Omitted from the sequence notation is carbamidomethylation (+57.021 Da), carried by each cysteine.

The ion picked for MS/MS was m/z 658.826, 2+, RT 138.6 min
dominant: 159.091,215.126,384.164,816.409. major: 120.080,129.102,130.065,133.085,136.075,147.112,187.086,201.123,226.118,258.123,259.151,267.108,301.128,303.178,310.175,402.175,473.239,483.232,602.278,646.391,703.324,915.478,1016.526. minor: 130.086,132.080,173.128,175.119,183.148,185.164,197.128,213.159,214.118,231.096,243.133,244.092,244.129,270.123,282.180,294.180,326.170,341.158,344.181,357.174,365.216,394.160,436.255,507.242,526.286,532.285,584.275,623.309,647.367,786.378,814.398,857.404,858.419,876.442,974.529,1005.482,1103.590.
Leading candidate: [+43.0058]-AWTVLTEYYK - 99%
Elemental formula: C63H89N13O18; Monoisotopic mass: 1315.6449 Da; Bonds covered: 8 of 9; Protein match: Bifunctional 3'-phosphoadenosine 5'-phosphosulfate synthase 1 (PAPSS1, O43252); Location: 610-619
Matched peaks: y1-H2O (129.102) | y1-NH3 (130.086) | imm(Y) (136.075) | y1 (147.112) | imm(W) (159.091) | int TV-CO (173.128) | int VL-CO (185.164) | int TV (201.123) | int VL (213.159) | int TE (231.096) | b2 (301.128) | y2 (310.175) | int LTE-H2O (326.170) | int LTE (344.181) | b3-H2O (384.164) | int TEY (394.160) | b3 (402.175) | y3 (473.239) | b4-H2O (483.232) | int LTEY (507.242) | y4-H2O (584.275) | y4 (602.278) | y5 (703.324) | y6 (816.409) | y7 (915.478) | y8 (1016.526)

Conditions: Sample organism: Homo sapiens. The sample: run type: fraction series; strain: HEK293; material: cells; dose: 1 mg peptide; fraction: 01. Digestion was done with trypsin. Acquired with HCD fragmentation.